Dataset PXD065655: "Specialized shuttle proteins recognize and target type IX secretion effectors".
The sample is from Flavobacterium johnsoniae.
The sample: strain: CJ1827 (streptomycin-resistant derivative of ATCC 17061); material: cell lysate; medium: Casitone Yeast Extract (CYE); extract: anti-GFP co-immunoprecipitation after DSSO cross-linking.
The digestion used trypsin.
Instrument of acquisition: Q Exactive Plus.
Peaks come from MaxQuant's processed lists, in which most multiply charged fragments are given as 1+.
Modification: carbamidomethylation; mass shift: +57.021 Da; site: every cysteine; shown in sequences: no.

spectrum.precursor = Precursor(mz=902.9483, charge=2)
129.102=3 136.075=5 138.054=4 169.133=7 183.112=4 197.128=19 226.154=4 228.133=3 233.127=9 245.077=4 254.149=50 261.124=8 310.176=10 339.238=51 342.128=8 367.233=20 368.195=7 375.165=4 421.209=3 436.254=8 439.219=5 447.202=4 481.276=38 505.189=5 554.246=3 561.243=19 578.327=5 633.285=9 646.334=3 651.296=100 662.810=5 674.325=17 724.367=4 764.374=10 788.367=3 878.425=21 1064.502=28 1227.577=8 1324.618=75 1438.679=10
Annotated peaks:
- y1-H2O, 129.10
- immonium Y, 136.08
- a2, 169.13
- b2, 197.13
- a3, 226.15
- internal LN, 228.13
- internal PY-CO, 233.13
- internal DE, 245.08
- b3, 254.15
- internal PY, 261.12
- y2, 310.18
- a4, 339.24
- internal PDE, 342.13
- b4, 367.23
- internal NPY, 375.17
- y3-H2O, 421.21
- y3, 439.22
- internal PYW, 447.20
- b5, 481.28
- internal PDEY, 505.19
- y4, 554.25
- internal NPYW, 561.24
- b6, 578.33
- y5-H2O, 633.29
- y5, 651.30
- y10²⁺, 662.81
- internal PYWNI, 674.33
- b7-NH3, 724.37
- y6, 764.37
- y7, 878.43
- y8, 1064.50
- y9, 1227.58
- y10, 1324.62
First choice: (+26.02)-LGGLNPYWNIPDEYK - high, 90%
Precursor error: -0.6 ppm
Bonds covered: 12 of 14
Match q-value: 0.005
From protein: Protein involved in gliding motility SprC (SAMN05444388_108160, A0A1M5RIS8)
Protein positions: 410-424
Species: Flavobacterium johnsoniae
Measured neutral mass: 1803.882 Da
Residues whose order the peaks leave open: L1-G2, Y14-K15